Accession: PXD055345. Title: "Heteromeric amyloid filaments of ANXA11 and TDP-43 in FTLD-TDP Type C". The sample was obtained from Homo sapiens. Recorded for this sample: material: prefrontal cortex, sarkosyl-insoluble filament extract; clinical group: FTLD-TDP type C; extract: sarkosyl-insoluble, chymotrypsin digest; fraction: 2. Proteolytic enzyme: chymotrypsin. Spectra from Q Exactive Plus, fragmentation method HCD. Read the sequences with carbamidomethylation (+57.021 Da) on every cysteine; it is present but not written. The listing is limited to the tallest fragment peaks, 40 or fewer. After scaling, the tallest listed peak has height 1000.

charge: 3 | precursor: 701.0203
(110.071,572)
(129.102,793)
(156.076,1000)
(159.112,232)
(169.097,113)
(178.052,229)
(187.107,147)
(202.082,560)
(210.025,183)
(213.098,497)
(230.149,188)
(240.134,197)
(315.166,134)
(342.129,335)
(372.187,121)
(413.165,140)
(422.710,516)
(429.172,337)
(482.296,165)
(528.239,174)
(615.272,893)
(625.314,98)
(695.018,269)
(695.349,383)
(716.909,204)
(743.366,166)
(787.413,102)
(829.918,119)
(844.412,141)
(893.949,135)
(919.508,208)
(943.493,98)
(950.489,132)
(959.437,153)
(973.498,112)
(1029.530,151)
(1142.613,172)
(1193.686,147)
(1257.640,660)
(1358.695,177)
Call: SNLQIRETSLDTKSVSEGH (0.99)
Formula: C86H145N27O34 | Theoretical neutral mass: 2100.0447 Da | Precursor error: -2.7 ppm | Explained intensity: 75% | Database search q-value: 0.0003 | From protein: Glial fibrillary acidic protein (GFAP, P14136) | Species: Homo sapiens | Observed mass: 2100.039 Da | Cleavage: one end was not made by the enzyme | Order taken from the database: S1-N2, I5-S9, S16-E17
Peak labels:
- Imm-H, 110.07
- y_1, 156.08
- int. SV-CO, 159.11
- int. SV-H2O, 169.10
- int. SV, 187.11
- b_2, 202.08
- y_2, 213.10
- int. TK, 230.15
- b_3, 315.17
- y_7^2, 372.19
- y_8^2, 422.71
- y_4, 429.17
- y_5, 528.24
- y_6, 615.27
- precursor-H2O^3, 695.02
- precursor-NH3^3, 695.35
- y_7, 743.37
- b_14^2, 787.41
- y_15^2, 829.92
- y_8, 844.41
- y_16^2, 893.95
- y_17^2, 950.49
- y_9, 959.44
- b_18^2, 973.50
- b_9, 1029.53
- b_10, 1142.61
- b_11, 1257.64
- b_12, 1358.70